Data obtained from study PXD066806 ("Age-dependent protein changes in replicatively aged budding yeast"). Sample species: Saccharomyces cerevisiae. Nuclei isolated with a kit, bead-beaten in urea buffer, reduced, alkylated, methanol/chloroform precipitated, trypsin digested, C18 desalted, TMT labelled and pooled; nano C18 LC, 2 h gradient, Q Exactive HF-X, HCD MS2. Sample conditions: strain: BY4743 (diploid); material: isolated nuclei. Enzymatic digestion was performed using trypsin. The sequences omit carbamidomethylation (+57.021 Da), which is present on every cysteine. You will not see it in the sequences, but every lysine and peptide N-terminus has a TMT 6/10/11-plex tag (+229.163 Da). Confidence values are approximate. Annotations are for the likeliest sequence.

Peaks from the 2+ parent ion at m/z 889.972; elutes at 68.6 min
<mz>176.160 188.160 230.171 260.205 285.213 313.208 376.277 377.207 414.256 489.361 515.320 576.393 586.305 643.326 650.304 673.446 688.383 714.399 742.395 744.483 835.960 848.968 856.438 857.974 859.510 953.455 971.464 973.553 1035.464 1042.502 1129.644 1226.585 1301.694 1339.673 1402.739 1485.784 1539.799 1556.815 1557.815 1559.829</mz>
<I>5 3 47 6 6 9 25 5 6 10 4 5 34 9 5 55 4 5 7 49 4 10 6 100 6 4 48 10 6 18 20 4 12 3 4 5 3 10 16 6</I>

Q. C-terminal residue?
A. K, that is, lysine.

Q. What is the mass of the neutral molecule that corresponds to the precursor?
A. It is 1777.929 Da, since (m/z − 1.00728) × 2 gives that value.

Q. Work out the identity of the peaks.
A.
376.277	y1 +K
489.361	y2 +L
576.393	y3 +S
673.446	y4 +P
744.483	y5 +A
859.510	y6 +D
973.553	y7 +N
1129.644	y9 +GV
1301.694	y11 +GD
1402.739	y12 +T
377.207	b1 +M[+15.9949]
650.304	b4 +TGD
1035.464	b8
414.256	b2-64
586.305	b4-64
643.326	b5-64
742.395	b6-64
856.438	b7-64
971.464	b8-64
1042.502	b9-64
1226.585	b11-64
1339.673	b12-64
857.974	prec-64^2
230.171	tag ion

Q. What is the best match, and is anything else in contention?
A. M[+15.9949]TGDGVNDAPSLK
Conf.: 99%

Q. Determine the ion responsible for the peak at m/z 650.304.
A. The ion at m/z 650.304 is b4, corresponding to the first 4 residues (MTGD), charge 1+.

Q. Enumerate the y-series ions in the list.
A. y1, y2, y3, y4, y5, y6, y7, y9, y11 and y12.

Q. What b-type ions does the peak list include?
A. b1, b4 and b8.